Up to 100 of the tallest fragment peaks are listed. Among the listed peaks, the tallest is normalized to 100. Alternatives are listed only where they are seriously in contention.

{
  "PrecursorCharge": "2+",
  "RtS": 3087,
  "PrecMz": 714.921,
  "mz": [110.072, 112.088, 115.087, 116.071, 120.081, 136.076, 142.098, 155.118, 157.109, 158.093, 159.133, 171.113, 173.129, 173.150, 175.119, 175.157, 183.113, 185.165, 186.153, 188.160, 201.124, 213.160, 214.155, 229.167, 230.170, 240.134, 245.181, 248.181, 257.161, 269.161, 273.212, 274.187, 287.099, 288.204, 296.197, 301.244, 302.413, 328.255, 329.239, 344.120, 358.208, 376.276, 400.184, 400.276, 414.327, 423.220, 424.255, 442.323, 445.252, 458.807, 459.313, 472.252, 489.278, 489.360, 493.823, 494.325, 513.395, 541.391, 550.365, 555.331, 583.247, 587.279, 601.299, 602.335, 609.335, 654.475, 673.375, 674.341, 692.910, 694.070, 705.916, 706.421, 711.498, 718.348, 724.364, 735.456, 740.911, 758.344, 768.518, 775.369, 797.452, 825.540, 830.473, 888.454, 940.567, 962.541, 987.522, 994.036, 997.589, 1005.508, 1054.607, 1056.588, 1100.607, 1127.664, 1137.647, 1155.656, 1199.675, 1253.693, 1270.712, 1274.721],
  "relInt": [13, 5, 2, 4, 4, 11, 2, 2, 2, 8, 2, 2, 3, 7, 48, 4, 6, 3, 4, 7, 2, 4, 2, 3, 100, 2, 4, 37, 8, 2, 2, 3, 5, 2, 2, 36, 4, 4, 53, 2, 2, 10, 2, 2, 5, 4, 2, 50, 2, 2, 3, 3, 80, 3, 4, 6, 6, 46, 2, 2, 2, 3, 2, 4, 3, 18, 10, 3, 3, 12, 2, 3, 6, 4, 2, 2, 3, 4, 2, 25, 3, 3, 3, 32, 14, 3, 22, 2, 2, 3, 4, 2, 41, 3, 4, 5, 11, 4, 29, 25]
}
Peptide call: [+229.1629]-VLVIGGGDGGTVR (99%)
Mods: a TMT 6/10/11-plex tag on the N-terminus
Molecular formula: C59[13C]4H110N17[15N]O19
Protein's organism: Synechococcus elongatus
Precursor neutral mass: 1427.827 Da
Order not fixed by the main ion series: none
Ion assignments: 175.12 is y1 | 274.19 is y2 | 489.28 is y5 | 718.35 is y8 | 775.37 is y9 | 888.45 is y10 | 987.52 is y11 | 1100.61 is y12 | 329.24 is b1 | 442.32 is b2 | 541.39 is b3 | 654.48 is b4 | 711.50 is b5 | 768.52 is b6 | 825.54 is b7 | 940.57 is b8 | 997.59 is b9 | 1054.61 is b10 | 1155.66 is b11 | 157.11 is y1-H2O | 158.09 is y1-NH3 | 257.16 is y2-NH3 | 358.21 is y3-NH3 | 472.25 is y5-NH3 | 587.28 is y6-NH3 | 758.34 is y9-NH3 | 1137.65 is b11-H2O | 301.24 is a1 | 414.33 is a2 | 513.40 is a3 | 1127.66 is a11 | 705.92 is prec-H2O++ | 171.11 is internal IG | 173.13 is internal TV-CO | 183.11 is internal TV-H2O | 185.17 is internal LV-CO | 201.12 is internal TV | 213.16 is internal LV | 287.10 is internal GGGD | 112.09 is imm R-NH3 | 230.17 is whole tag | 706.42 is prec-H2O++ M+1

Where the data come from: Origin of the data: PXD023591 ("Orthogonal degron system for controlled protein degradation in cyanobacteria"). Source species: Synechococcus elongatus PCC 7942 = FACHB-805. Acetone precipitation, TFE-assisted reduction/alkylation, trypsin/LysC digestion, C18 StageTip cleanup, TMT labelling and pooling; nanoLC C18 125-min gradient on Q Exactive HF-X, top-15 HCD DDA. Experimental condition: strain: PCC 7942; method: TMT labelling, nanoLC-MS/MS Q Exactive HF-X, HCD DDA; mixed conditions: uninduced, 2 h induced, 4 h induced degron system (3 replicates each). The digesting enzyme was trypsin.